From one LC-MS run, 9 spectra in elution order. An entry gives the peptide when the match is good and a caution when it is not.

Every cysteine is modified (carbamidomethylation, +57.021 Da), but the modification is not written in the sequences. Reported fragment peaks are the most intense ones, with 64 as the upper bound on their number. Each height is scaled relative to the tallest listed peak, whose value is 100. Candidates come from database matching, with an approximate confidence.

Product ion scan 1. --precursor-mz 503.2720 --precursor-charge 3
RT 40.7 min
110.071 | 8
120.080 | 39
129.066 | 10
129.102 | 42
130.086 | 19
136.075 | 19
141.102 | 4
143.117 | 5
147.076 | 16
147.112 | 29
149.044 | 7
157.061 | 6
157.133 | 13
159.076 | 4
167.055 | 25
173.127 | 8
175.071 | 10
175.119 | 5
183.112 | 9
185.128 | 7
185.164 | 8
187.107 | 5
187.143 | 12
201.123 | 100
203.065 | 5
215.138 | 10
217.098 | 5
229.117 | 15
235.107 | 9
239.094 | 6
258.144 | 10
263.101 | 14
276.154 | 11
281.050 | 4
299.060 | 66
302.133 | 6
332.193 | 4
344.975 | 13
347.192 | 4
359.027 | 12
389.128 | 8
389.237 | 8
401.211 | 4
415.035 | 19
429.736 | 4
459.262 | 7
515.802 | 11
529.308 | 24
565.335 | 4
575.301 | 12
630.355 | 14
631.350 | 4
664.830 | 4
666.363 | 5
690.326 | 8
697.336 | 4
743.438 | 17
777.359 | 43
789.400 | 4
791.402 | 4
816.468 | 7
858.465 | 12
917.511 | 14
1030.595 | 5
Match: SSSDVLTSGRAIGQK picked at isotope +2
Reliability: very high
Modifications: none
Calculated mass: 1504.7845 Da
Share of listed intensity explained: 29%
Marked peaks: 129.102 is y1-H2O, 130.086 is y1-NH3, 147.076 is a2, 147.112 is y1, 157.061 is b2-H2O, 175.071 is b2, 258.144 is y2-NH3, 302.133 is int SDV, 332.193 is y3, 459.262 is y9(2+), 515.802 is y10(2+), 565.335 is y11(2+), 666.363 is y13(2+), 690.326 is b7, 777.359 is b8, 816.468 is y8, 917.511 is y9, 1030.595 is y10

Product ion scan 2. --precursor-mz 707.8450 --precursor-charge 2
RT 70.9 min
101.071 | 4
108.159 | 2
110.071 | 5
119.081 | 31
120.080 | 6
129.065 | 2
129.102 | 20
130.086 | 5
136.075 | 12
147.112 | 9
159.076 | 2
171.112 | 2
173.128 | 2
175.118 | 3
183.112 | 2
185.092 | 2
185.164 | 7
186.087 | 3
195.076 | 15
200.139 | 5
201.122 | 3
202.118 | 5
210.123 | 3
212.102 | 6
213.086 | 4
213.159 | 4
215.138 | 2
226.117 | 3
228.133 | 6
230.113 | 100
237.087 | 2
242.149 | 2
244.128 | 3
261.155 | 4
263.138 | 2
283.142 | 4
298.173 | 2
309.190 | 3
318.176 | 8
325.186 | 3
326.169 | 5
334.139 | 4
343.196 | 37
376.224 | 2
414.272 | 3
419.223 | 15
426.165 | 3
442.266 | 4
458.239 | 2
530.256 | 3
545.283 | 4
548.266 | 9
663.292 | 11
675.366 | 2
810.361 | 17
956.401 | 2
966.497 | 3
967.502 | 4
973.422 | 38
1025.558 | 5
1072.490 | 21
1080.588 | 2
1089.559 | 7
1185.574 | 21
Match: not identified

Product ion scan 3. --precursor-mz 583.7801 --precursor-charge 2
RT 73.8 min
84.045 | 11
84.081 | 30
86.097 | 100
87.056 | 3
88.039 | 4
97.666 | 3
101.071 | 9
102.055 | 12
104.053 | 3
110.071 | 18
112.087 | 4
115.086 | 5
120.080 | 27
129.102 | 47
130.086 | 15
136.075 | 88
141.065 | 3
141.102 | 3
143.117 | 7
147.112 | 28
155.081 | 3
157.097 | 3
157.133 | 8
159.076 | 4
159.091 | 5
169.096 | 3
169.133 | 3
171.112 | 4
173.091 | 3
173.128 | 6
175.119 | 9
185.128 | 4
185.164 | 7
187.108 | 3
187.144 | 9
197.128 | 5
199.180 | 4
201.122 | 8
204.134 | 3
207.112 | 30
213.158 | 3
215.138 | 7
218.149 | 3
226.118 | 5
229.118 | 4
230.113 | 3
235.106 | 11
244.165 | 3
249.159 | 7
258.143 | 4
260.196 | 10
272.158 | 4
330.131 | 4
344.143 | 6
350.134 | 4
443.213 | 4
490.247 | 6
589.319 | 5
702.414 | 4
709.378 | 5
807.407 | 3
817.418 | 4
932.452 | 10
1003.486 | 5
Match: YADDLVN[Deamidated]DIK
Reliability: high
Modifications: deamidation on N7
Calculated mass: 1165.5503 Da
Share of listed intensity explained: 64%
Marked peaks: 84.081 is Imm-K-NH3, 86.097 is Imm-L/I, 88.039 is Imm-D, 129.102 is y1-H2O, 130.086 is y1-NH3, 136.075 is Imm-Y, 147.112 is y1, 185.164 is int LV-CO, 201.122 is int DL-CO, 207.112 is a2, 213.158 is int LV, 229.118 is int DL, 235.106 is b2, 260.196 is y2, 344.143 is int DDL, 350.134 is b3, 443.213 is int DDLV, 490.247 is y4, 589.319 is y5, 817.418 is y7, 932.452 is y8, 1003.486 is y9

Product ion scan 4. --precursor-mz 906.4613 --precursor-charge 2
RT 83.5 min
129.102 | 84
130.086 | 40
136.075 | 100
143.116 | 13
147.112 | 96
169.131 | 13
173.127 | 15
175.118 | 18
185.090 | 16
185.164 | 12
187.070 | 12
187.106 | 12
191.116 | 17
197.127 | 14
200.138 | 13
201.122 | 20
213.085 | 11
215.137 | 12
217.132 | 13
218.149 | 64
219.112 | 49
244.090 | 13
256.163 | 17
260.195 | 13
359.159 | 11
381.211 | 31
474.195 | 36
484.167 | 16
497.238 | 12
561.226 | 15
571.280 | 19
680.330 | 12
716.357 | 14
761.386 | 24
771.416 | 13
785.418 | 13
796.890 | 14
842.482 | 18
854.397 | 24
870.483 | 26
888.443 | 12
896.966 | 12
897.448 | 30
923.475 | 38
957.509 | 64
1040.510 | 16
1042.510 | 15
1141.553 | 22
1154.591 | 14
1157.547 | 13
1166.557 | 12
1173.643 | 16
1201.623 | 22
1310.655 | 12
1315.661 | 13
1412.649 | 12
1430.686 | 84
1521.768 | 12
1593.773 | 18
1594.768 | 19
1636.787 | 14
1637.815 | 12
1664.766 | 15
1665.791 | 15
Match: FAAPVREVSPFNDYAK picked at isotope +1
Reliability: very high
Modifications: none
Calculated mass: 1809.9050 Da
Share of listed intensity explained: 69%
Marked peaks: 129.102 is y1-H2O, 130.086 is y1-NH3, 136.075 is Imm-Y, 147.112 is y1, 169.131 is int PV-CO, 185.090 is int SP, 187.106 is int VS, 191.116 is a2, 197.127 is int PV, 200.138 is y2-H2O, 201.122 is y2-NH3, 218.149 is y2, 219.112 is b2, 381.211 is y3, 474.195 is int PFND, 761.386 is y13(2+), 771.416 is b7, 796.890 is y14(2+), 842.482 is a8, 854.397 is y7, 870.483 is b8, 896.966 is precursor-H2O(2+), 897.448 is precursor-NH3(2+), 957.509 is b9, 1040.510 is y9, 1201.623 is b11, 1315.661 is b12, 1430.686 is b13, 1521.768 is y13, 1593.773 is b14, 1594.768 is b14 13C, 1664.766 is b15

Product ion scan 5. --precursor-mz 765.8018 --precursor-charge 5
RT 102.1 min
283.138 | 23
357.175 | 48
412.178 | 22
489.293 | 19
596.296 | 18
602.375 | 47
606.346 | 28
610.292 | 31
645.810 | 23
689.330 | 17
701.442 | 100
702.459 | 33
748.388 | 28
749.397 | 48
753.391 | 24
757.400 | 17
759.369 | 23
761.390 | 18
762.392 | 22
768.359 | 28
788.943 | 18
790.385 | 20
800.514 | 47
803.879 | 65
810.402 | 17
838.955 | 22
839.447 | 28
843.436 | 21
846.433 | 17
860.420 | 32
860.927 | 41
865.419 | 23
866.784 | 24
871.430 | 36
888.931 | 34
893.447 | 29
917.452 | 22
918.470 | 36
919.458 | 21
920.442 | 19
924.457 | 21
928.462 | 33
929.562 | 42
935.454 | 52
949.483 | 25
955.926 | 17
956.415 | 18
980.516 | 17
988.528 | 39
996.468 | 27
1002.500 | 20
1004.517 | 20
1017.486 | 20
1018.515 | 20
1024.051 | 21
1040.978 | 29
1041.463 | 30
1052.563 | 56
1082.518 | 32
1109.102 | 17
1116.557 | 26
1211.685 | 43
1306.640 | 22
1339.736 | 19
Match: NELVHNIDFHASTGALGAGELTHVQPGQEVVIRWK picked at isotope +2
Reliability: very high
Modifications: none
Calculated mass: 3821.9602 Da
Share of listed intensity explained: 58%
Marked peaks: 283.138 is int QPG, 357.175 is b3, 412.178 is int PGQE, 489.293 is y3, 602.375 is y4, 606.346 is y10(2+), 610.292 is b10(2+), 645.810 is b11(2+), 689.330 is b12(2+), 701.442 is y5, 768.359 is b14(2+), 800.514 is y6, 803.879 is b15(2+), 838.955 is y14(2+), 860.420 is b16(2+), 860.927 is b16(2+) 13C, 871.430 is b25(3+), 888.931 is b17(2+), 917.452 is b8-H2O, 924.457 is b18(2+), 929.562 is y7, 935.454 is b8, 988.528 is y17(2+), 1017.486 is b20(2+), 1024.051 is y18(2+), 1052.563 is y19(2+), 1082.518 is b9, 1109.102 is y20(2+), 1211.685 is y10, 1306.640 is b25(2+), 1339.736 is y11

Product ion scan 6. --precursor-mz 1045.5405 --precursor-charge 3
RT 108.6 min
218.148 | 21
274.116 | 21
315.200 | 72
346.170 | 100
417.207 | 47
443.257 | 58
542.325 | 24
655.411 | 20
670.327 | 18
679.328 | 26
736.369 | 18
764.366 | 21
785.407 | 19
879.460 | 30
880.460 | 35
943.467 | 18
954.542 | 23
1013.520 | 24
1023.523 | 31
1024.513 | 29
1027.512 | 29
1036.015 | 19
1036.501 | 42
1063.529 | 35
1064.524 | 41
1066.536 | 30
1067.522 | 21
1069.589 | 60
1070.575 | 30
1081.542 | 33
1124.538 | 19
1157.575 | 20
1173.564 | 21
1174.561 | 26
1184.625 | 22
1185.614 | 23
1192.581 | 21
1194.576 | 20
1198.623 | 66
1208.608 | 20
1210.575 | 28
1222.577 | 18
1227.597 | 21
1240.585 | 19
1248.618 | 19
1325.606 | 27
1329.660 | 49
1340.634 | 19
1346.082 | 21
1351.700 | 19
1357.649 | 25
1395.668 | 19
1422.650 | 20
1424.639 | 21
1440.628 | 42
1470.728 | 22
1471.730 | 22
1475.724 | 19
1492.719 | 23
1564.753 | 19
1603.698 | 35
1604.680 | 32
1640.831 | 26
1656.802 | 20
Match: VIEN[Deamidated]AEGTRTTPSIVAYMEDGEILVGAPAK picked at isotope +2
Reliability: high
Modifications: deamidation on N4
Calculated mass: 3131.5696 Da
Share of listed intensity explained: 36%
Marked peaks: 218.148 is y2, 315.200 is y3, 443.257 is y5, 542.325 is y6, 655.411 is y7, 670.327 is b13-H2O(2+), 679.328 is b13(2+), 785.407 is b15(2+), 879.460 is y17-H2O(2+), 1069.589 is y11, 1081.542 is y21(2+), 1173.564 is b11, 1174.561 is b11 13C, 1198.623 is y12, 1329.660 is y13, 1357.649 is b13, 1470.728 is b14, 1471.730 is b14 13C, 1492.719 is y14, 1640.831 is b16

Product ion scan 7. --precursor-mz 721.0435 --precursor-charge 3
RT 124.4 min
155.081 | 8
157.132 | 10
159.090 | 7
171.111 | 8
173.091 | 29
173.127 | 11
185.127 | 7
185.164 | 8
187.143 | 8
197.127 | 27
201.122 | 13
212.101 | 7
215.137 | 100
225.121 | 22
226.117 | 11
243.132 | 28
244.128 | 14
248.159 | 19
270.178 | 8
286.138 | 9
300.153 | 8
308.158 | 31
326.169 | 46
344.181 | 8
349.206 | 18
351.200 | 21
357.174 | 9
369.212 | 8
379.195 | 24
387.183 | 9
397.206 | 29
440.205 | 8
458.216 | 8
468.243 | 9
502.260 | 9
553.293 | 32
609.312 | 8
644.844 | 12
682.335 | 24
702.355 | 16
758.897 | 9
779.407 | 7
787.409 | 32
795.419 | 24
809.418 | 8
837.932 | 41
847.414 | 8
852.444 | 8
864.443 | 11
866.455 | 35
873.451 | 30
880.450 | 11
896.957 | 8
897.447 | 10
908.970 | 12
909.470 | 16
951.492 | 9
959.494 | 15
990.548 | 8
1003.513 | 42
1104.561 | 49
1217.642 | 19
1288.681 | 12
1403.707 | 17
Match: ELTAATGLDALTHAIEGFTTK picked at isotope +1
Reliability: very high
Modifications: none
Calculated mass: 2159.1110 Da
Share of listed intensity explained: 77%
Marked peaks: 155.081 is int TA-H2O, 157.132 is int AL-CO, 171.111 is int GL, 173.091 is int TA, 185.127 is int AL, 215.137 is a2, 225.121 is b2-H2O, 226.117 is int TAA-H2O, 243.132 is b2, 244.128 is int TAA, 248.159 is y2, 286.138 is int GLD, 300.153 is int LDA, 326.169 is b3-H2O, 344.181 is b3, 349.206 is y3, 357.174 is int GLDA, 387.183 is int TGLD, 397.206 is b4-H2O, 468.243 is b5-H2O, 502.260 is y9(2+), 553.293 is y5, 644.844 is y12(2+), 682.335 is y6, 702.355 is y13(2+), 758.897 is y14(2+), 787.409 is y15(2+), 795.419 is y7, 837.932 is y16(2+), 864.443 is y17-H2O(2+), 866.455 is y8, 873.451 is y17(2+), 897.447 is b18-H2O(2+), 908.970 is y18(2+), 909.470 is y18(2+) 13C, 959.494 is y19(2+), 1003.513 is y9, 1104.561 is y10, 1217.642 is y11, 1288.681 is y12, 1403.707 is y13

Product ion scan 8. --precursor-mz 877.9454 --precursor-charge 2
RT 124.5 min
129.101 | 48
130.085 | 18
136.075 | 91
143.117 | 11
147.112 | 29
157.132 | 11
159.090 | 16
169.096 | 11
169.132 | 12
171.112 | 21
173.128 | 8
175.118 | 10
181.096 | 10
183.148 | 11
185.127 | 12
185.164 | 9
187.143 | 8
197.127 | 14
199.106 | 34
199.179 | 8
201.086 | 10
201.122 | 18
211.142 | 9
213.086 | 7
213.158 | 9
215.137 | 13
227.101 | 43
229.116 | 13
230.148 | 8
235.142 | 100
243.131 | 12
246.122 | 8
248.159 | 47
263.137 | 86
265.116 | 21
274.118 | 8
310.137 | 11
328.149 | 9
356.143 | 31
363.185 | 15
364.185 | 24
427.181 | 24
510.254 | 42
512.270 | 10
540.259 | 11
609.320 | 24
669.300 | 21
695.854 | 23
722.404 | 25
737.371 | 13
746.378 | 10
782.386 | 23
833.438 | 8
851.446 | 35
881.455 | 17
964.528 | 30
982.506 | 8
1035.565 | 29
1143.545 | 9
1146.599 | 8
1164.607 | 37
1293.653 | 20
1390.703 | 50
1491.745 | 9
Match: VYTPEEALELVFDTK picked at isotope +1
Reliability: very high
Modifications: none
Calculated mass: 1752.8822 Da
Share of listed intensity explained: 83%
Marked peaks: 129.101 is y1-H2O, 130.085 is y1-NH3, 136.075 is Imm-Y, 147.112 is y1, 157.132 is int AL-CO, 171.112 is int TP-CO, 181.096 is int TP-H2O, 185.127 is int AL, 185.164 is int LV-CO, 199.106 is int TP, 201.086 is int EA, 213.158 is int LV, 215.137 is int LE-CO, 227.101 is int PE, 230.148 is y2-H2O, 235.142 is a2, 243.131 is int LE, 248.159 is y2, 263.137 is b2, 265.116 is int YT, 310.137 is int TPE-H2O, 328.149 is int TPE, 356.143 is int PEE, 363.185 is y3, 364.185 is b3, 427.181 is int PEEA, 510.254 is y4, 540.259 is int PEEAL, 609.320 is y5, 669.300 is int PEEALE, 695.854 is y12(2+), 722.404 is y6, 737.371 is y13-H2O(2+), 746.378 is y13(2+), 833.438 is y7-H2O, 851.446 is y7, 964.528 is y8, 1035.565 is y9, 1146.599 is y10-H2O, 1164.607 is y10, 1293.653 is y11, 1390.703 is y12, 1491.745 is y13

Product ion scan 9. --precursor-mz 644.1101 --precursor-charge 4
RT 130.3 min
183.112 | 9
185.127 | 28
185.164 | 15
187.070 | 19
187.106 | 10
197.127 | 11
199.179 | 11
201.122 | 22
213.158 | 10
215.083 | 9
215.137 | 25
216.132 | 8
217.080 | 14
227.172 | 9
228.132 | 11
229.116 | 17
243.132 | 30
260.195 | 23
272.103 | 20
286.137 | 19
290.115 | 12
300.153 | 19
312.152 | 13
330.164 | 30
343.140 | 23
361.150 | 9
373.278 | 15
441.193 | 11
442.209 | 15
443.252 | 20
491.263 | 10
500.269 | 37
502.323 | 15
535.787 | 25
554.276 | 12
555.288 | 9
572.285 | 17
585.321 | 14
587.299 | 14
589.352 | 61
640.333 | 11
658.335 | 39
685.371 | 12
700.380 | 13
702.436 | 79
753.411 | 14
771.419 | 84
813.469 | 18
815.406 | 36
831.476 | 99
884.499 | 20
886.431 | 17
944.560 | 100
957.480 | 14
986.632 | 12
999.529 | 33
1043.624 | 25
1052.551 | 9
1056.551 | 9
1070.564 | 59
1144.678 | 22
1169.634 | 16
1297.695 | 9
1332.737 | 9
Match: ALSKEEILDAVAGMTVLELSELIK picked at isotope +1
Reliability: very high
Modifications: none
Calculated mass: 2571.4081 Da
Share of listed intensity explained: 81%
Marked peaks: 183.112 is int LS-H2O, 185.127 is b2, 185.164 is int VL-CO, 187.070 is int DA, 199.179 is int IL-CO, 201.122 is int LS, 213.158 is int VL, 215.137 is int EI-CO, 216.132 is int SK, 217.080 is int SE, 227.172 is int IL, 228.132 is int VAG, 229.116 is int LD, 243.132 is int EI, 260.195 is y2, 272.103 is int GMT-H2O, 286.137 is int DAV, 290.115 is int GMT, 300.153 is int LDA, 312.152 is int ELS-H2O, 330.164 is int ELS, 361.150 is int AGMT, 373.278 is y3, 491.263 is b9-H2O(2+), 500.269 is b9(2+), 502.323 is y4, 535.787 is b10(2+), 585.321 is b11(2+), 589.352 is y5, 658.335 is b6, 702.436 is y6, 753.411 is b7-H2O, 771.419 is b7, 813.469 is y7-H2O, 831.476 is y7, 884.499 is b8, 944.560 is y8, 999.529 is b9, 1043.624 is y9, 1052.551 is b10-H2O, 1070.564 is b10, 1144.678 is y10, 1169.634 is b11, 1297.695 is b13, 1332.737 is y12

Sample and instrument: The protein sample was treated with trypsin for digestion. The mass spectrometer used was Q Exactive Plus, with HCD as the fragmentation method.